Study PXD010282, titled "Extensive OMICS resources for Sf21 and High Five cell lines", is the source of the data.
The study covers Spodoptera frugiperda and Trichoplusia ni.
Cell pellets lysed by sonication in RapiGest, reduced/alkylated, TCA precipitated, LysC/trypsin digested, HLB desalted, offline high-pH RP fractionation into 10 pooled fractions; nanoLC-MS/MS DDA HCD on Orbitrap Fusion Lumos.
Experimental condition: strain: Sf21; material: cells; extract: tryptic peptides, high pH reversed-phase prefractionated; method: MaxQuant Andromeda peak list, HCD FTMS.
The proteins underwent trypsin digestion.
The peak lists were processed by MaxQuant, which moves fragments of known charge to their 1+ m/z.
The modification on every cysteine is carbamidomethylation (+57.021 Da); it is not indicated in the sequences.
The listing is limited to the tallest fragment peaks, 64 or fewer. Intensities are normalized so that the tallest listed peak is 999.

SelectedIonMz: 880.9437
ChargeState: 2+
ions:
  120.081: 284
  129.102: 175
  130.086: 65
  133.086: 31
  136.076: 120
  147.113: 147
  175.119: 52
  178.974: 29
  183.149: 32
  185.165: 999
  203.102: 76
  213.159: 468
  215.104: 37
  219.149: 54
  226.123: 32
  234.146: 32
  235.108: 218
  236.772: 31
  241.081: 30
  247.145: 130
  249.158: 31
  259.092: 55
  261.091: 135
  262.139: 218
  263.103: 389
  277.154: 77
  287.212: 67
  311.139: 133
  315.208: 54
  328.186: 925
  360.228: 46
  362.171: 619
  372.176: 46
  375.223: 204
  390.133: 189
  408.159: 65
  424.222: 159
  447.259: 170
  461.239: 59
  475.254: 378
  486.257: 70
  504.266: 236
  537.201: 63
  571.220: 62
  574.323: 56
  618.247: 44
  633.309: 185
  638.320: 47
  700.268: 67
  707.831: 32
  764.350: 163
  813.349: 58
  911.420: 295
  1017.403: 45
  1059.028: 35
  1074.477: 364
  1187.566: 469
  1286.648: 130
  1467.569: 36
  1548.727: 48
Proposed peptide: LVDFVIYFMEEIDK
Certainty: 99%
Could also be: none
PTMs: none
Monoisotopic mass: 1759.8743 Da
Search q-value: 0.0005
Neutral mass: 1759.873 Da
Stretches of unproven order: L1-V2
Interpreted peaks: {"120.081": "imm(F)", "129.102": "y1-H2O+", "130.086": "y1-NH3+", "136.076": "imm(Y)", "147.113": "y1+", "185.165": "a2+", "213.159": "b2+", "215.104": "int VD", "219.149": "int FV-CO", "235.108": "int DF-CO", "241.081": "int EE-H2O", "247.145": "int FV", "249.158": "int IY-CO", "259.092": "int EE", "261.091": "int ME", "262.139": "y2+", "263.103": "int DF", "277.154": "int IY", "311.139": "int YF", "328.186": "b3+", "360.228": "int FVI", "362.171": "int VDF", "372.176": "int EEI", "375.223": "y3+", "390.133": "int MEE", "408.159": "int FME", "424.222": "int IYF", "447.259": "a4+", "461.239": "int VDFV", "475.254": "b4+", "486.257": "y4-H2O+", "504.266": "y4+", "537.201": "int FMEE", "571.220": "int YFME", "574.323": "b5+", "633.309": "y5+", "764.350": "y6+", "911.420": "y7+", "1074.477": "y8+", "1187.566": "y9+", "1548.727": "y12+"}